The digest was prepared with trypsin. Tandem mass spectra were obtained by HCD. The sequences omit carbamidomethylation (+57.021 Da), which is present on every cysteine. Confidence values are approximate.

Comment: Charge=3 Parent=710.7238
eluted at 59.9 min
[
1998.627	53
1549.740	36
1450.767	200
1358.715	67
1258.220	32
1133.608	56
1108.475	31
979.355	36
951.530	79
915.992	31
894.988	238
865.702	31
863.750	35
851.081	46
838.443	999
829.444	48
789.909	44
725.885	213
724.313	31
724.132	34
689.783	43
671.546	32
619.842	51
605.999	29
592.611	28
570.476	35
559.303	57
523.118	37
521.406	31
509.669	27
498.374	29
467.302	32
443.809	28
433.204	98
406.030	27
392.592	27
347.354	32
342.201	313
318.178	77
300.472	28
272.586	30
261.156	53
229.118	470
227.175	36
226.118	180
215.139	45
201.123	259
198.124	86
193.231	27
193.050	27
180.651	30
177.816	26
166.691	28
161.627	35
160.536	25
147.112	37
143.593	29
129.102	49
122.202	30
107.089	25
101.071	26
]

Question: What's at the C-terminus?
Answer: The residue is lysine (K).

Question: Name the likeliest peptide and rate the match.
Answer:
  DLLLPQPDLRYLFLN[Deamidated]GNK [99%]

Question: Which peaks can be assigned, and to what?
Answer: y(1) = 147.112, y(2) = 261.156, y(3) = 318.178, y(4) = 433.204, y(10)^2 = 619.842, y(12) = 1450.767, y(12)^2 = 725.885, y(13)^2 = 789.909, y(14)^2 = 838.443, y(15)^2 = 894.988, y(16)^2 = 951.530, b(2) = 229.118, b(3) = 342.201, y(1)-H2O = 129.102, y(14)-H2O^2 = 829.444, a(2) = 201.123, internal PQ-CO = 198.124, internal PQ = 226.118, internal LL = 227.175, imm Q = 101.071